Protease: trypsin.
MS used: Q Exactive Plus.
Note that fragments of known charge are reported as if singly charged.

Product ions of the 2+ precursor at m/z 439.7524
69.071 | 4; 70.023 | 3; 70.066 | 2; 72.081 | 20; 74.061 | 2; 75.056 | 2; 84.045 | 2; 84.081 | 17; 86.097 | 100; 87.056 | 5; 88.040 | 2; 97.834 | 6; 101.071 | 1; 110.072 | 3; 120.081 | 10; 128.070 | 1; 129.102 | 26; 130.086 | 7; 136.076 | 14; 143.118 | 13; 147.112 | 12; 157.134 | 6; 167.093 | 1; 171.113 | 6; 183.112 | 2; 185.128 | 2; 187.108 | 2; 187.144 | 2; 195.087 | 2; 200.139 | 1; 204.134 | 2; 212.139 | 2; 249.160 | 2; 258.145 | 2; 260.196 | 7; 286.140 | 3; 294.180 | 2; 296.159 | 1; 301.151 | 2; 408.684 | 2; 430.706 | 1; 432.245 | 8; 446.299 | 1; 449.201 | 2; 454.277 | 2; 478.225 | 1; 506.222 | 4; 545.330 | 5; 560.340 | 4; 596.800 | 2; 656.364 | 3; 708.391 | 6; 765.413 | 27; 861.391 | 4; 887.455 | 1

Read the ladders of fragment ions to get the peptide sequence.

The precursor at m/z 439.7524, charge 2+, has a neutral mass of 877.490 Da.

y series, C-terminal residue first, counted from water plus a proton (19.018):
y1 147.112: +128.094 = K
y2 260.196: +113.084 = L/I
y 432.245: +172.049 = possibly D + G (order not shown)
y 545.330: +113.085 = L/I
y 708.391: +163.061 = Y
y 765.413: +57.022 = G
Between the last y ion and the whole peptide (MH+): 113.08 = L/I

Reading, N- to C-terminus: LGYL(172.049 Da)LK (unresolved stretches are given as masses). L is written for L/I.

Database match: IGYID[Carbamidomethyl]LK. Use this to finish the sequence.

- D[Carbamidomethyl]: calculated 172.048, observed 172.049
Calculated mass 877.491 Da; observed 877.490 Da.

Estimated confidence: probable, 90%
Peaks accounted for: y1 +K (147.112), y2 +L (260.196), y3 +D[Carbamidomethyl] (432.245), y4 +I (545.330), y5 +Y (708.391), y6 +G (765.413), b2 +IG (171.113), y1-H2O (129.102), y1-NH3 (130.086), a2 (143.118), int. ID[Carbamidomethyl]-CO (258.145), int. ID[Carbamidomethyl] (286.140), int. YID[Carbamidomethyl] (449.201), int. GYID[Carbamidomethyl] (506.222), immonium K-NH3 (84.081), immonium L/I (86.097), immonium Y (136.076)